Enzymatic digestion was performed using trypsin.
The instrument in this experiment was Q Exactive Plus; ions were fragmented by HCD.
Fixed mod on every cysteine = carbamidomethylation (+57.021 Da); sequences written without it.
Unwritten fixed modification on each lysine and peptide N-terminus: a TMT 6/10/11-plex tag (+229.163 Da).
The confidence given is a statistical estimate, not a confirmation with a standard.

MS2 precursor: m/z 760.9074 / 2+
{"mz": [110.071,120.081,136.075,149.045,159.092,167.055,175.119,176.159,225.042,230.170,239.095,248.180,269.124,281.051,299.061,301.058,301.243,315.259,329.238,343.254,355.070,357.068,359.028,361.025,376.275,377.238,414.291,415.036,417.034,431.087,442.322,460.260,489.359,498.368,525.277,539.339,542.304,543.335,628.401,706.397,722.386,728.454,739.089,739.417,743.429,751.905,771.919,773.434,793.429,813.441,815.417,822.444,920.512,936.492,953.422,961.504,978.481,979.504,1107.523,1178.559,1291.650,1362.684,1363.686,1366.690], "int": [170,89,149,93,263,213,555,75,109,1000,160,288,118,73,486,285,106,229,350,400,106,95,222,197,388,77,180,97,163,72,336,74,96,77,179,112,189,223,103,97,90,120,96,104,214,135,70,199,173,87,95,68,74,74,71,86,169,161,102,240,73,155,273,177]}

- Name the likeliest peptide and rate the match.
  LAEYSWPGNVR
How sure: confident, 99%

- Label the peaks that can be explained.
  230.170 -> whole tag, 175.119 -> y1, 343.254 -> b1, 159.092 -> imm. W, 1178.559 -> y10, 315.259 -> a1, 543.335 -> b3, 542.304 -> y5, 414.291 -> b2, 525.277 -> y5-NH3, 793.429 -> b5, 978.481 -> y8, 979.504 -> b6, 136.075 -> imm. Y, 751.905 -> p-H2O(2+), 269.124 -> internal PGN, 1107.523 -> y9, 706.397 -> b4, 815.417 -> y7, 961.504 -> b6-H2O

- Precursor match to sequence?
  Theoretical m/z = 760.9066, thus error = +1.1 ppm.